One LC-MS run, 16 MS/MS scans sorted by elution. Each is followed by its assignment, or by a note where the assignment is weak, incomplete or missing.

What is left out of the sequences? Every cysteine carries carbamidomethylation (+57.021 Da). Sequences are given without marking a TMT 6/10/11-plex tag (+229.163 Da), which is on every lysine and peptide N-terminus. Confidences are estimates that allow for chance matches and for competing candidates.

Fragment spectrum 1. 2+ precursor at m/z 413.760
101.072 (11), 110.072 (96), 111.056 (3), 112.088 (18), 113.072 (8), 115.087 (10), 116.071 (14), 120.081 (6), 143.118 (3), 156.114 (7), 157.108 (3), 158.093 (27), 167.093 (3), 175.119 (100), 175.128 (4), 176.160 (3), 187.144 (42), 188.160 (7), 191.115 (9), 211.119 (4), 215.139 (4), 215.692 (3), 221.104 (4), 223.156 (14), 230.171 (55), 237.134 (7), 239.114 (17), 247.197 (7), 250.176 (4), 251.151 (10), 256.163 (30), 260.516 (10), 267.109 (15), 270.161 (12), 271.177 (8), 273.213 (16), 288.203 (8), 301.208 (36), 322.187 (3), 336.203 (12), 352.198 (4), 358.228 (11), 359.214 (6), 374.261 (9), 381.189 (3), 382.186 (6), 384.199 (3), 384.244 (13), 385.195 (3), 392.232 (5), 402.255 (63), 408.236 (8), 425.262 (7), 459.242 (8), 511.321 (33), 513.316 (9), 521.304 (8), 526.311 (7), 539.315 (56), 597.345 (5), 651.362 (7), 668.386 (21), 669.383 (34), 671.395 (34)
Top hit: not identified

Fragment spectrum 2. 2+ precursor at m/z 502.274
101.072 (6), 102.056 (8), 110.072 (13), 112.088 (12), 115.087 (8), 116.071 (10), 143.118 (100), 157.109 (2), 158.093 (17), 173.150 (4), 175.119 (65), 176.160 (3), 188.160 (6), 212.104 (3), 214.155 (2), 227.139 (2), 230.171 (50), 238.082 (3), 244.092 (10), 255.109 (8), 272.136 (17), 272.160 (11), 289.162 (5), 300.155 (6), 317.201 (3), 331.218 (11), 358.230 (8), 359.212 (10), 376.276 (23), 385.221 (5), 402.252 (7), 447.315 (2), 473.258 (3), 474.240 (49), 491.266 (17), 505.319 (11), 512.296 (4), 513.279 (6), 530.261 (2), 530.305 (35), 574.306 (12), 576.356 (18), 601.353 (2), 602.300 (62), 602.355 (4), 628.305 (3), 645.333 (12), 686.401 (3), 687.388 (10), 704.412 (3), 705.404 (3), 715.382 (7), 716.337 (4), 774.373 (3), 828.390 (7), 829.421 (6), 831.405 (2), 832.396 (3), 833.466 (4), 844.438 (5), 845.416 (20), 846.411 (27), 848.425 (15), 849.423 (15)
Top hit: no confident match

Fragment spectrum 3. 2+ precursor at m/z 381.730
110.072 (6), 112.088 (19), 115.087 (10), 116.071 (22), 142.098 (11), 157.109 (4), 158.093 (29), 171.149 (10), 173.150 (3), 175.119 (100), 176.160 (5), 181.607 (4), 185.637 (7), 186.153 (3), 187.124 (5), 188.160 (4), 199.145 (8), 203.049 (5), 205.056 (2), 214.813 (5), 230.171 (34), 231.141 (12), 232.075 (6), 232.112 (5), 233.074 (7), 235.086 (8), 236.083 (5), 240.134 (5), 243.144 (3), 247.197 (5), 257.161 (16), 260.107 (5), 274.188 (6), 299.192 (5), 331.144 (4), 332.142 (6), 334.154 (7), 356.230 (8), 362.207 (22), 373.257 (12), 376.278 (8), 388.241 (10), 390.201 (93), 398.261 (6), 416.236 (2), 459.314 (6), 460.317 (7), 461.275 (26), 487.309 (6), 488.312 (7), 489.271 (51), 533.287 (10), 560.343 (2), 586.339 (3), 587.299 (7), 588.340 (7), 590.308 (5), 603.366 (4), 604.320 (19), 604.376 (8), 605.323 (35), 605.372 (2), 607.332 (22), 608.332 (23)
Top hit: none found

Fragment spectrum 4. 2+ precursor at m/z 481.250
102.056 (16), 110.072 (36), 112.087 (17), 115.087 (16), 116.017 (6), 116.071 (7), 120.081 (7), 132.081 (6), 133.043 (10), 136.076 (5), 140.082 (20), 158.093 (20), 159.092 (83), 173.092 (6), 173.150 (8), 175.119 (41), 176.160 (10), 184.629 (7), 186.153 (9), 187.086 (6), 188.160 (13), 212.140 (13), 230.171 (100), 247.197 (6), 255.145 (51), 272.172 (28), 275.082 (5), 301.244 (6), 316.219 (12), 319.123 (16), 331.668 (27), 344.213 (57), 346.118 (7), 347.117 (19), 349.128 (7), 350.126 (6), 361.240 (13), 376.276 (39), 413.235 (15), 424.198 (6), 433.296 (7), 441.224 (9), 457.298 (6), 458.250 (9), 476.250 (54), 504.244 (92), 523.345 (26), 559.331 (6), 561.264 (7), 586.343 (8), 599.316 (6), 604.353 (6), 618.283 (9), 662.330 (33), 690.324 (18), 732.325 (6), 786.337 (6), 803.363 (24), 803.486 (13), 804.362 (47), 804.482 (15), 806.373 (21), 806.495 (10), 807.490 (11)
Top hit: no peptide assigned

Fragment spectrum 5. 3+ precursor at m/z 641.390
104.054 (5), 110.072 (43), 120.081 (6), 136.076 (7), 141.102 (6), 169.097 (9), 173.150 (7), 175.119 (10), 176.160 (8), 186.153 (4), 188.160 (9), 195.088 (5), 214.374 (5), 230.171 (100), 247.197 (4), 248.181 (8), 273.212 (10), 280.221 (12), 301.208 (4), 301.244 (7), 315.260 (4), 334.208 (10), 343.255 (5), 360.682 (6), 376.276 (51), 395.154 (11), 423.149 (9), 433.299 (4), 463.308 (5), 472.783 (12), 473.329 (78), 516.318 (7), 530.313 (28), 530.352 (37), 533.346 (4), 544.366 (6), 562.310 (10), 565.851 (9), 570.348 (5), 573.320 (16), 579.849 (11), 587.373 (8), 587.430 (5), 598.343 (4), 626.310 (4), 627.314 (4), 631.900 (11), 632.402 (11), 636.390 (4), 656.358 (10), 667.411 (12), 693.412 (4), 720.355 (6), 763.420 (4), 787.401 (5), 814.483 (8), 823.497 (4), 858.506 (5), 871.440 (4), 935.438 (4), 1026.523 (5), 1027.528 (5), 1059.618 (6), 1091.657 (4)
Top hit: KM(+15.99)STSNVLNPK
Certainty: very low, 30%
Ion assignments: 376.276 = y1; 473.329 = y2; 587.373 = y3; 587.430 = b1; 562.310 = b6++; 570.348 = y3-NH3; 1059.618 = b6-CH4SO; 104.054 = immonium M; 230.171 = intact tag
Likely also present: AGTNM(+15.99)MM(+15.99)VGVHGPK/3 at m/z 640.67, with 530.352 = y3; 573.320 = b4; 667.411 = y4; 720.355 = b5; 823.497 = y6

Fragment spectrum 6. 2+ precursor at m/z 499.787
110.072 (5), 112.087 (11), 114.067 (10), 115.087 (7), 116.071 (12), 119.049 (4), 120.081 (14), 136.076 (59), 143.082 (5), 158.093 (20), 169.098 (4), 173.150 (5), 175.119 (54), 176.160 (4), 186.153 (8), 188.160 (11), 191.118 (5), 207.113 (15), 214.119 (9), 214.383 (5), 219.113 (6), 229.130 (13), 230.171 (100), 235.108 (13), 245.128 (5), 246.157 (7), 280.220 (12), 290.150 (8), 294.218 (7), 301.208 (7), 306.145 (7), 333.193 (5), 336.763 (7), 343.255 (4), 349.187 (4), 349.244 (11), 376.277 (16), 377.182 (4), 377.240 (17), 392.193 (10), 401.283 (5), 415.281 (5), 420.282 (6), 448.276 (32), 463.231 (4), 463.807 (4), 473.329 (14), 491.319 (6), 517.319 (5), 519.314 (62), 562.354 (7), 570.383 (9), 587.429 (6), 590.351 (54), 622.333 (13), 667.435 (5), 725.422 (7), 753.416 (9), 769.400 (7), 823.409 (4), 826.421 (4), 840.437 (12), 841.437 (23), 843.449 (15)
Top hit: not identified

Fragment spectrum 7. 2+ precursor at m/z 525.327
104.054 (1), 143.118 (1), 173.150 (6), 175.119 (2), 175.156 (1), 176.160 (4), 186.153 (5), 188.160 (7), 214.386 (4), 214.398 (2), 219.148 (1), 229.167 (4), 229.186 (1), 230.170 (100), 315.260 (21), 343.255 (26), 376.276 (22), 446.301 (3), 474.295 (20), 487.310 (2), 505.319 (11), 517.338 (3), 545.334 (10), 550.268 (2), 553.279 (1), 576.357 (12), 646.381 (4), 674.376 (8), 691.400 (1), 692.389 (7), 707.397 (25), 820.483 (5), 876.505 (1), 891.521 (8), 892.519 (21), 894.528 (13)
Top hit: unknown

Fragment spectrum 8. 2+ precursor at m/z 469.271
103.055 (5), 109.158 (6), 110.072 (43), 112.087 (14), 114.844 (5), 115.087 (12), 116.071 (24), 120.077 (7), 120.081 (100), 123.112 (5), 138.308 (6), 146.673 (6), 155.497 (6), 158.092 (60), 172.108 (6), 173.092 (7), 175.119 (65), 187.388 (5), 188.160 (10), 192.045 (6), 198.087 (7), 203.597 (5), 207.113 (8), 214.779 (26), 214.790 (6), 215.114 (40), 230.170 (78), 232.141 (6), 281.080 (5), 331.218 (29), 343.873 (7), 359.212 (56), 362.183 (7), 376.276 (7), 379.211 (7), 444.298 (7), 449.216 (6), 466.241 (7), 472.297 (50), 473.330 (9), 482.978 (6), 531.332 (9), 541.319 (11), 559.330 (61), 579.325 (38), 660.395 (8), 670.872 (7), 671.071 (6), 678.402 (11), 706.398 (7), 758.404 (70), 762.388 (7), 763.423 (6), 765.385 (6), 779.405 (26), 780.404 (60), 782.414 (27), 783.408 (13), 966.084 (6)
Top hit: not identified

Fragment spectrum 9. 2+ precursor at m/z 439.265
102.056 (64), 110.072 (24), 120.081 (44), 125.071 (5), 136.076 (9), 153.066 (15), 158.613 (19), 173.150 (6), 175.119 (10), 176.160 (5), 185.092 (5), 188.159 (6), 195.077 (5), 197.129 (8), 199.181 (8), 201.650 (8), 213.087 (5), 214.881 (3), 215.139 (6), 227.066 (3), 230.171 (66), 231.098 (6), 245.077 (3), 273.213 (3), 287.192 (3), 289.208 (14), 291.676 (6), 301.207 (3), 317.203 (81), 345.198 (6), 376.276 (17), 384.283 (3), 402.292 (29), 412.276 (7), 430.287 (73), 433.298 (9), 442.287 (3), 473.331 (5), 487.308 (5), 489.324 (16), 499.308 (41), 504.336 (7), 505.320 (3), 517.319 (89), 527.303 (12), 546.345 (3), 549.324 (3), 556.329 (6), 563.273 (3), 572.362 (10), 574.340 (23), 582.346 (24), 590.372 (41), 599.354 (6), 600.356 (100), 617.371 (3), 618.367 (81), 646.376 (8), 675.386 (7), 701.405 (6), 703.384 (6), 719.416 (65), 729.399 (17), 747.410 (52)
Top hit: no confident match

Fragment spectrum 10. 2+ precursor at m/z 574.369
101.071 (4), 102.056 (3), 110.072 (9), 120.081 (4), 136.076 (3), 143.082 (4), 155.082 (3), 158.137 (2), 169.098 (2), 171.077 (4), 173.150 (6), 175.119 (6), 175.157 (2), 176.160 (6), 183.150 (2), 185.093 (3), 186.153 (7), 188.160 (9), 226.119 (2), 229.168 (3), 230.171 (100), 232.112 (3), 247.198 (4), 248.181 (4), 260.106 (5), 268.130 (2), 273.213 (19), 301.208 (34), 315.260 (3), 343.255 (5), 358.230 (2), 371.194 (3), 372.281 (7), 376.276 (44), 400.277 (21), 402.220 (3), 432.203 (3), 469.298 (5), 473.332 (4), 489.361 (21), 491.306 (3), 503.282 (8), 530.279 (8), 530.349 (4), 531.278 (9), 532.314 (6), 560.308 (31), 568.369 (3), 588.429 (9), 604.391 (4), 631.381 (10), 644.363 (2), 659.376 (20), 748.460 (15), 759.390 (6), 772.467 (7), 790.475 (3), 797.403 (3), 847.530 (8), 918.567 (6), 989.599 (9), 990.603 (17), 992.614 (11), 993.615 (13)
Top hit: no confident match

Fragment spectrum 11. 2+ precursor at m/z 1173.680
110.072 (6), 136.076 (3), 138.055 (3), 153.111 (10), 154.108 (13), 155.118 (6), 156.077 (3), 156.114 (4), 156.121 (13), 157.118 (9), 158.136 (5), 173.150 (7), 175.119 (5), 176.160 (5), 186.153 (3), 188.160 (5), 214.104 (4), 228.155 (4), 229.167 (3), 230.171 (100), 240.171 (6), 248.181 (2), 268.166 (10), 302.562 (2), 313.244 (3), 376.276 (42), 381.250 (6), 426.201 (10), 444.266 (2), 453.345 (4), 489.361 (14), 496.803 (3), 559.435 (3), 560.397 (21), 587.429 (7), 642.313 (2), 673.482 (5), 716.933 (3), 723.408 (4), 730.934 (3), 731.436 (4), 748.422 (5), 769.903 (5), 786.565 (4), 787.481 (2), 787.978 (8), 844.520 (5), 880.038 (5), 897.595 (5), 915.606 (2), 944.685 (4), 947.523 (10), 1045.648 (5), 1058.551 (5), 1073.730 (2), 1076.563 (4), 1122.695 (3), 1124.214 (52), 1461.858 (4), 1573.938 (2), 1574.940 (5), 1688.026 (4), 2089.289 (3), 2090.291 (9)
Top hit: unknown

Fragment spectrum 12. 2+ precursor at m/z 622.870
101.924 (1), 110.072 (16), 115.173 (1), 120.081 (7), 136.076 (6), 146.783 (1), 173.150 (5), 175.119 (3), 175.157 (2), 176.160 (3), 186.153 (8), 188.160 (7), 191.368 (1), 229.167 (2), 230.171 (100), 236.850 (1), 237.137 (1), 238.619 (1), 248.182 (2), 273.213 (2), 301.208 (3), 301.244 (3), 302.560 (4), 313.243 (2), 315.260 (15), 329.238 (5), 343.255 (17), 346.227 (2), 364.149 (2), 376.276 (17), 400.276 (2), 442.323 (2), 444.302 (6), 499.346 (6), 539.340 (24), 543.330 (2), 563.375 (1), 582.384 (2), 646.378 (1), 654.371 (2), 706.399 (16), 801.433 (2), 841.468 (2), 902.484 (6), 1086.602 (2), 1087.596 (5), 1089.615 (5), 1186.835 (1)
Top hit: no peptide assigned

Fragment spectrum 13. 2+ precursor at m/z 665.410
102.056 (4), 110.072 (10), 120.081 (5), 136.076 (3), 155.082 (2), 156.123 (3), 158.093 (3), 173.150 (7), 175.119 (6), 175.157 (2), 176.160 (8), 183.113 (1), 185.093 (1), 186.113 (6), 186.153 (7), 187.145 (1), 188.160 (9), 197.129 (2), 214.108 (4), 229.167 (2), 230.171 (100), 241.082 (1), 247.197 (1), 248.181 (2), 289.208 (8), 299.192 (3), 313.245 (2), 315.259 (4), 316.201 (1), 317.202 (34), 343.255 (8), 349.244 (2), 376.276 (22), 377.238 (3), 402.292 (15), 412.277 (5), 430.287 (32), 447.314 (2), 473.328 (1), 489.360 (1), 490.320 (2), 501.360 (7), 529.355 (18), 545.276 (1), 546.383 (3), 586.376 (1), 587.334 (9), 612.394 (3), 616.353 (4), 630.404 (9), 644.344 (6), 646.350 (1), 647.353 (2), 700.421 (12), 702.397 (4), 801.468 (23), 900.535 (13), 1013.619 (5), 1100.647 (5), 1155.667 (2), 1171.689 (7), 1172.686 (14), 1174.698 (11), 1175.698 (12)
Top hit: no reliable match

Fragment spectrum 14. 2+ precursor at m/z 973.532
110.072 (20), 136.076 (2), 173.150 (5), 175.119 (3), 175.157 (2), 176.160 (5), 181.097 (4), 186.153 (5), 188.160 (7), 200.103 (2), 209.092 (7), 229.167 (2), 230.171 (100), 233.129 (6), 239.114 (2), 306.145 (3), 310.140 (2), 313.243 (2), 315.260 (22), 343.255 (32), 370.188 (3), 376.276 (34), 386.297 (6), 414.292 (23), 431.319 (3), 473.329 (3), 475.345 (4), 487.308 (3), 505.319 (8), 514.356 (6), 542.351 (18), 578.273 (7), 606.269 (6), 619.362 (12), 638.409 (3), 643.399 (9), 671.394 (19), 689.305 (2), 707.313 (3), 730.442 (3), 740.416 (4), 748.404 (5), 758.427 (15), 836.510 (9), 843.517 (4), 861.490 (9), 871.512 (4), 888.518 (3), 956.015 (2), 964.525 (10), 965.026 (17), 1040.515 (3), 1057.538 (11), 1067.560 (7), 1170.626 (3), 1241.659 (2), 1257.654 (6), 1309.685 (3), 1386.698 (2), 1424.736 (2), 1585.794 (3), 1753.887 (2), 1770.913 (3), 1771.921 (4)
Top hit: no confident match

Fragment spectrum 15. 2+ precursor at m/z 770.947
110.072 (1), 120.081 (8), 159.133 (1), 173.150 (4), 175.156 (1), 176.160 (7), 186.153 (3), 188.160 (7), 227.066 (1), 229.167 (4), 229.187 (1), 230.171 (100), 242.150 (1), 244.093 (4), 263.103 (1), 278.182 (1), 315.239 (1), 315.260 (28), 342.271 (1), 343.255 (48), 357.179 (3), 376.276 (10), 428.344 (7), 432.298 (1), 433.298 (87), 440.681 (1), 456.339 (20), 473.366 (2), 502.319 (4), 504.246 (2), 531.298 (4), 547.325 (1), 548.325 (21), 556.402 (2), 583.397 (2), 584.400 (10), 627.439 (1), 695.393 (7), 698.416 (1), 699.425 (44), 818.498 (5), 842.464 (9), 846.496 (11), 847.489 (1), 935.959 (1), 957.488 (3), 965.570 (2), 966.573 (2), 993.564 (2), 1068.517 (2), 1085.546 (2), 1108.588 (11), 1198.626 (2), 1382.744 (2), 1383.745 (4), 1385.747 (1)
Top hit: LLDPPDPMGK
Certainty: very low, 25%
Ion assignments: 376.276 = y1; 433.298 = y2; 1085.546 = y8; 1198.626 = y9; 343.255 = b1; 456.339 = b2; 1108.588 = b8; 1068.517 = y8-NH3; 315.260 = a1; 428.344 = a2; 230.171 = intact tag

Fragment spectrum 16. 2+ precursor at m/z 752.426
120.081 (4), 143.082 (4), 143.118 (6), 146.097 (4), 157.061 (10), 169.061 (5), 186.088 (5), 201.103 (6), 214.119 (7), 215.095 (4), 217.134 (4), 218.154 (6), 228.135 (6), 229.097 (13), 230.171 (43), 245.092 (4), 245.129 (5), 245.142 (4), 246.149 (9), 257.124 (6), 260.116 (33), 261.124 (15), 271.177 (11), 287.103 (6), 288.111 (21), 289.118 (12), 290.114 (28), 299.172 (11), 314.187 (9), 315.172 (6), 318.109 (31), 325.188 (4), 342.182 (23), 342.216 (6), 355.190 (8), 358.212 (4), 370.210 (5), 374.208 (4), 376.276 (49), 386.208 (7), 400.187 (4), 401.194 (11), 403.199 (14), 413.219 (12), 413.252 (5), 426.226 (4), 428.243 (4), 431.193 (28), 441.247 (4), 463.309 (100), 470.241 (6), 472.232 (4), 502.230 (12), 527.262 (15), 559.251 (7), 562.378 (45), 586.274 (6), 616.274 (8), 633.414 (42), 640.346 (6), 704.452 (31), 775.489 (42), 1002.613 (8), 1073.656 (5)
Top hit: not identified

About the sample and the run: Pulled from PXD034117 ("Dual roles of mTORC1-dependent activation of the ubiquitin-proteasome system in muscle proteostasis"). Taxonomy: Mus musculus. Sample conditions: material: skeletal muscle. Digestion protease: trypsin. The mass spectrometer used for acquisition was Q Exactive HF.